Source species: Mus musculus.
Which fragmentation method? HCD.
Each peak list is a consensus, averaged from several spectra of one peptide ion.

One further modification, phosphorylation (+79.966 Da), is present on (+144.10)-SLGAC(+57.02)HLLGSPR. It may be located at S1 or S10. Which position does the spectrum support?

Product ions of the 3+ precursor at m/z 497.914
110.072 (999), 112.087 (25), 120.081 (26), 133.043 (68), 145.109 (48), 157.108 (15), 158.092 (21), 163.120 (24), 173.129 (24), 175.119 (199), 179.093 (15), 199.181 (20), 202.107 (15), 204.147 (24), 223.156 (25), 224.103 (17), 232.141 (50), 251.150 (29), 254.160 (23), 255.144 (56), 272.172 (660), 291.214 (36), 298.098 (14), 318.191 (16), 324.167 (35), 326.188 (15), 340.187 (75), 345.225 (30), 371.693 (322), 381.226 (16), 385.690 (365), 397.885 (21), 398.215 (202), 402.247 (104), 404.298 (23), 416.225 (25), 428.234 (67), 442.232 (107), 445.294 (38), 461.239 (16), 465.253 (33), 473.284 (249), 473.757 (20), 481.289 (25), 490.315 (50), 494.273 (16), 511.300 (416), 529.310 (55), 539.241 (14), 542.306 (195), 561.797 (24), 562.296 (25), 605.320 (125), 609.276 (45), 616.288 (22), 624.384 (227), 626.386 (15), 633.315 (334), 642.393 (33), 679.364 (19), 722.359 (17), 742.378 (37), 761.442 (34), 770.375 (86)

Agreement with b6(2+) at 385.690, b4 at 473.284 and b5 at 633.315 is found for S10 but not for S1. The modification sits at S10, so the peptide is (+144.10)-SLGAC(+57.02)HLLGS(+79.97)PR.

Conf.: very high
Ion assignments: 110.07 (Imm-H), 272.17 (y2), 511.30 (y5-98), 385.69 (b6(2+)), 633.32 (b5), 473.28 (b4), 624.38 (y6-98), 398.22 (y4-98), 175.12 (y1), 605.32 (a5), 442.23 (b7(2+)), 402.25 (b3), 770.38 (b6), 133.04 (Imm-C(cam)), 255.14 (y2-17), 232.14 (b1), 145.11 (cleaved tag), 609.28 (y5), 445.29 (a4), 742.38 (a6), 761.44 (y7-98), 465.25 (prec-98(3+)), 345.23 (b2), 251.15 (int(HL)), 562.30 (b10-98(2+)+i), 223.16 (int(HL-28)), 112.09 (Imm-R-17), 561.80 (b10-98(2+)), 204.15 (a1), 254.16 (y2-18), 158.09 (y1-17), 722.36 (y6), 381.23 (y7-98(2+)), 461.24 (y8-98(2+)), 157.11 (y1-18), 298.10 (int(C(+57.02)H))